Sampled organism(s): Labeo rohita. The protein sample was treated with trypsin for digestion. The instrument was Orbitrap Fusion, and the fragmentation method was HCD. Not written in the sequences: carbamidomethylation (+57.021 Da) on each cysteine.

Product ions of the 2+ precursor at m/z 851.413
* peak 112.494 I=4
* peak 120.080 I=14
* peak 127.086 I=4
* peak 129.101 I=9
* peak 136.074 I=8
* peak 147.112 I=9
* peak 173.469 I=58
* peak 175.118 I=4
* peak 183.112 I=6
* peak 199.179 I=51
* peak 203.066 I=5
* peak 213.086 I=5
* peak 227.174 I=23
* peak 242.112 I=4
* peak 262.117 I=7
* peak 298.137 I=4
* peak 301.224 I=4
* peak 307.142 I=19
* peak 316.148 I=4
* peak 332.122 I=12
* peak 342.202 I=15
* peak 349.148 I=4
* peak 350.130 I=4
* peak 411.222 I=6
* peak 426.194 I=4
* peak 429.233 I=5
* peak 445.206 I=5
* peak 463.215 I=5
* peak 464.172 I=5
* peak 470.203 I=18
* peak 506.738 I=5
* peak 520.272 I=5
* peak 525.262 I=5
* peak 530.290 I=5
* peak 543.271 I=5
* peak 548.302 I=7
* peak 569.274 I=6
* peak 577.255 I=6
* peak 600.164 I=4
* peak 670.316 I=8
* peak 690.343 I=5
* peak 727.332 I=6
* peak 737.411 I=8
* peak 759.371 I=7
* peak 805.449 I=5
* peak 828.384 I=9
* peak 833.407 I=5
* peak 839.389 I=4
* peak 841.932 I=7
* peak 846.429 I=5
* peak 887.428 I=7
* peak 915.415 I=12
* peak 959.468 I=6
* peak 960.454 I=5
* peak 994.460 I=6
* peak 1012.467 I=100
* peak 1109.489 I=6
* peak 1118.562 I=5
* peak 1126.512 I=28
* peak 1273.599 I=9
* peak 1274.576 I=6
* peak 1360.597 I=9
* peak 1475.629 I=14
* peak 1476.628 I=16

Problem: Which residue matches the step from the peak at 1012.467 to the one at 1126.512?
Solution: Gap: 114.045 | Match: asparagine (N) | Residue mass: 114.043

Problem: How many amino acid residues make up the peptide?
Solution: Peptide length = 15 residues.

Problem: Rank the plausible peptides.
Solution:
#1 LIDSFNPSTGTVYCK, probability 99%

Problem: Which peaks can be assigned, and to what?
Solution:
- imm. F, 120.080
- y1-H2O, 129.101
- imm. Y, 136.074
- y1, 147.112
- a2, 199.179
- int(DS), 203.066
- b2, 227.174
- int(FN), 262.117
- int(IDS-H2O), 298.137
- y2, 307.142
- int(IDS), 316.148
- int(DSF-H2O), 332.122
- b3, 342.202
- int(SFN), 349.148
- int(DSF), 350.130
- b4-H2O, 411.222
- b4, 429.233
- int(IDSF), 463.215
- int(DSFN), 464.172
- y3, 470.203
- y9 2+, 506.738
- int(PSTGTV), 543.271
- y4, 569.274
- y5, 670.316
- b6, 690.343
- y6, 727.332
- y7, 828.384
- y8, 915.415
- y9-H2O, 994.460
- y9, 1012.467
- y10-NH3, 1109.489
- y10, 1126.512
- y12, 1360.597
- y13, 1475.629
- y13 M+1, 1476.628